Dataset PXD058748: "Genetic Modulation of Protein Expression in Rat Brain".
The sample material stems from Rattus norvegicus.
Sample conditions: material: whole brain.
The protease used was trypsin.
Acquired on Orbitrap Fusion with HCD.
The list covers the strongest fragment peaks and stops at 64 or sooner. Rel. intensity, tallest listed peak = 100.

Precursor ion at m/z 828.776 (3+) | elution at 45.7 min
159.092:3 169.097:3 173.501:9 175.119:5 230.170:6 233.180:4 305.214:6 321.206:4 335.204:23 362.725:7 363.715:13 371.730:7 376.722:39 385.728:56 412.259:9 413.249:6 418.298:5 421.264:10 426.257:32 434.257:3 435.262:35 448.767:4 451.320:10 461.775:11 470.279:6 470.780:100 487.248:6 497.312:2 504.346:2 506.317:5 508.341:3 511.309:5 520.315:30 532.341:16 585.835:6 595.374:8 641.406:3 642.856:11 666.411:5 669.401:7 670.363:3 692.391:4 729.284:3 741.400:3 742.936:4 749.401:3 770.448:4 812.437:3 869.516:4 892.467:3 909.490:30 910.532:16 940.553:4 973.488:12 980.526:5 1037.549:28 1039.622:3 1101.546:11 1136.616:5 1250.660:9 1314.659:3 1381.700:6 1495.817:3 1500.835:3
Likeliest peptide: (+304.21)-GGLHTVAVMNVGAPAAGM(+15.99)NAAVR - almost certain
Intensity explained: 77%
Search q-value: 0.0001
Organism: Rattus norvegicus
Measured neutral mass: 2483.306 Da
Annotation:
159.092 3 ?
169.097 3 AP internal
173.501 9 ?
175.119 5 y1+
230.170 6 ?
233.180 4 ?
305.214 6 tag ion
321.206 4 ?
335.204 23 b4++
362.725 7 ?
363.715 13 ?
371.730 7 ?
376.722 39 b5-H2O++
385.728 56 b5++
412.259 9 ?
413.249 6 ?
418.298 5 ?
421.264 10 ?
426.257 32 b6-H2O++
434.257 3 ?
435.262 35 b6++
448.767 4 ?
451.320 10 ?
461.775 11 b7-H2O++
470.279 6 ?
470.780 100 b7++
487.248 6 y10++
497.312 2 ?
504.346 2 a3+
506.317 5 ?
508.341 3 ?
511.309 5 b8-H2O++
520.315 30 b8++
532.341 16 b3+
585.835 6 b9++
595.374 8 ?
641.406 3 a4+
642.856 11 b10++
666.411 5 ?
669.401 7 b4+
670.363 3 y7-CH4SO+
692.391 4 b11++
729.284 3 ?
741.400 3 y8-CH4SO+
742.936 4 ?
749.401 3 ?
770.448 4 b5+
812.437 3 y9-CH4SO+
869.516 4 b6+
892.467 3 ?
909.490 30 y10-CH4SO+
910.532 16 ?
940.553 4 b7+
973.488 12 y10+
980.526 5 y11-CH4SO+
1037.549 28 y12-CH4SO+
1039.622 3 b8+
1101.546 11 y12+
1136.616 5 y13-CH4SO+
1250.660 9 y14-CH4SO+
1314.659 3 y14+
1381.700 6 y15-CH4SO+
1495.817 3 ?
1500.835 3 ?